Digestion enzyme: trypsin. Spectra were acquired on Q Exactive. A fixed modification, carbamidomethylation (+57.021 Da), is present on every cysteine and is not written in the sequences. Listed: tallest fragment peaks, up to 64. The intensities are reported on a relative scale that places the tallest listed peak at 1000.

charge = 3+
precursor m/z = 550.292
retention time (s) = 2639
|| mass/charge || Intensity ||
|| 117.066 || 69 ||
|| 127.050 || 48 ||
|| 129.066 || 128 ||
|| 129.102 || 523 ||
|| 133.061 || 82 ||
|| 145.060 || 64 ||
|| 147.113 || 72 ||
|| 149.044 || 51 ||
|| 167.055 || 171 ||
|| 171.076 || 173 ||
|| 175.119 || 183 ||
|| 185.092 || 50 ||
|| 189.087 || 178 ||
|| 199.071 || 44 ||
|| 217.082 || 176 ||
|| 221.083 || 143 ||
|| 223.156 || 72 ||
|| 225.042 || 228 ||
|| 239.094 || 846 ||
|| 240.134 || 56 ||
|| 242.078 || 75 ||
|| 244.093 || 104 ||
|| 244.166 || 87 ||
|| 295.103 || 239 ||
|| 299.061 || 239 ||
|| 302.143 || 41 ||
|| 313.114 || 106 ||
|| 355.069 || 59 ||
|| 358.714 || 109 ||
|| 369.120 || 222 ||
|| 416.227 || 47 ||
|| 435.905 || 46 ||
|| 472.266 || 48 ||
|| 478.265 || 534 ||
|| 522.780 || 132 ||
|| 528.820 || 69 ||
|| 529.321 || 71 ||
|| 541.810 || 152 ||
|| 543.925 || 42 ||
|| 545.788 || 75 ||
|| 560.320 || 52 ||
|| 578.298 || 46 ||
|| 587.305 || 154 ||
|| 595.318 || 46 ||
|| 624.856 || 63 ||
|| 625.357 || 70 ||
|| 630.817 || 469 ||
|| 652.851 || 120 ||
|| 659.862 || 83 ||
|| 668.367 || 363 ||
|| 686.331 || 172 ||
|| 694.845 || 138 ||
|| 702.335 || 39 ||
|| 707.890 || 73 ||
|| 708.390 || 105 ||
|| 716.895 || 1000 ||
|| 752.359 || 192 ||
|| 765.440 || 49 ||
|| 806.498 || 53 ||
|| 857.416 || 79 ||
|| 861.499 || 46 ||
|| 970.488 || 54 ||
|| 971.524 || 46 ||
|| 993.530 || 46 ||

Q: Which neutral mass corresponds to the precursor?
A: 1647.854 Da. Working: subtract the proton mass 1.00728 from the m/z, then multiply by 3.

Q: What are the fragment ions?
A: y1 +K at 147.113 | y2 +P at 244.166 | y6 at 765.440 | y8 +PM at 993.530 | y10++ +VR at 624.856 | y11++ +S at 668.367 | y12++ +P at 716.895 | y12+++ at 478.265 | b2 +TD at 217.082 | y1-H2O at 129.102 | y11-NH3++ at 659.862 | y12-H2O++ at 707.890 | y12-NH3++ at 708.390 | b2-H2O at 199.071 | b12-NH3++ at 694.845 | a2 at 189.087 | y10++ M+1 at 625.357

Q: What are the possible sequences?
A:
1) TDPSVRPMHERVPK (prob. 99%)